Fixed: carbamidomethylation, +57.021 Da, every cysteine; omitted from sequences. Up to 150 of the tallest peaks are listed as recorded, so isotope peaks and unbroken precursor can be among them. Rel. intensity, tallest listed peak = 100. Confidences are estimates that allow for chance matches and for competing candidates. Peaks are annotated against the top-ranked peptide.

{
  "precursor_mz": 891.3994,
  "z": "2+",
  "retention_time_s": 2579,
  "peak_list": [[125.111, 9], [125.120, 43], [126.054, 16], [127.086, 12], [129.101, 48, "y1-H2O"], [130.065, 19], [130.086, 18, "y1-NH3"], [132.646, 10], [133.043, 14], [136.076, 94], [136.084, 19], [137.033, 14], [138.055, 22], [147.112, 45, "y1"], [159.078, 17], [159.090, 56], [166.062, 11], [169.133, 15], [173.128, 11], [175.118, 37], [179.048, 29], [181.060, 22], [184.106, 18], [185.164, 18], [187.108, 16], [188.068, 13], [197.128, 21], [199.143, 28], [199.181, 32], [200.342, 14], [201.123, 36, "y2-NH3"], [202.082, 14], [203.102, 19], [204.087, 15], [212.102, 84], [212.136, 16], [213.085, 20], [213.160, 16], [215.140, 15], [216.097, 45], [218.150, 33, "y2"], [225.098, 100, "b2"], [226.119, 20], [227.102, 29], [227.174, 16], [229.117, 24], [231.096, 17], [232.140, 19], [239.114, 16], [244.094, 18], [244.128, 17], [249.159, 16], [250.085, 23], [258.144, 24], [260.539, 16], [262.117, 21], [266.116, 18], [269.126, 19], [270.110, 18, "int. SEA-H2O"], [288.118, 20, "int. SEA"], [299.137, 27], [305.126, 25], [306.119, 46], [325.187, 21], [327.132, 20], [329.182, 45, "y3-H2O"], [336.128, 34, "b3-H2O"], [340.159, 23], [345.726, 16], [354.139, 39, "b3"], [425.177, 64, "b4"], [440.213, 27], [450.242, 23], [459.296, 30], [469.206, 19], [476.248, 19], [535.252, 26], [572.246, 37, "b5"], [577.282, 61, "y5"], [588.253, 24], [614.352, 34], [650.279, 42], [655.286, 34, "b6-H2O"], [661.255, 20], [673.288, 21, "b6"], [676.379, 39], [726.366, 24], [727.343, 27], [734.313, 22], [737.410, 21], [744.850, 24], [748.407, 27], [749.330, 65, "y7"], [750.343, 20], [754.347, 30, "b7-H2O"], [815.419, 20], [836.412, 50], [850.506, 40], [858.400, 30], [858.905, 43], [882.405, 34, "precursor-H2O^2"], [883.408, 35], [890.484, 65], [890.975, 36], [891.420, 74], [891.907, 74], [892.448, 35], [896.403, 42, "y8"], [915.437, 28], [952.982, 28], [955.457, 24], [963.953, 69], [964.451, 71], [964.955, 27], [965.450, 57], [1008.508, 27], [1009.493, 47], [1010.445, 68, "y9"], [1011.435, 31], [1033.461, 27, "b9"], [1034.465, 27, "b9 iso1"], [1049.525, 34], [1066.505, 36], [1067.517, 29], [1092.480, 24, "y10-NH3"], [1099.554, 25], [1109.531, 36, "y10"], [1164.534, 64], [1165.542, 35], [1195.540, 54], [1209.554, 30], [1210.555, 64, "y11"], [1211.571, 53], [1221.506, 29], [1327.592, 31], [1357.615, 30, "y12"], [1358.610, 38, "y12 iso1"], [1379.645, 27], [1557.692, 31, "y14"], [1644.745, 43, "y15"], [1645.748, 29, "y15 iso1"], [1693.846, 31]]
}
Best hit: HSEAFTVNFGDTEEAK
Estimated confidence: 99%
Chemical formula: C77H112N20O29
Calculated monoisotopic mass: 1780.7904 Da
Precursor mass error: -3.5 ppm
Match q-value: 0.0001
Protein match: Alpha-1-antitrypsin (SERPINA1, P01009)
Observed mass: 1780.784 Da
Order not fixed by the main ion series: G10-D11, T12-E14

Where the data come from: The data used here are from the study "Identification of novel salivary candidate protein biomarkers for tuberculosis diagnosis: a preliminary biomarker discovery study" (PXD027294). This sample is of Homo sapiens origin. Sample conditions: material: saliva. Digestion enzyme: trypsin. Instrument and fragmentation method: Q Exactive, HCD.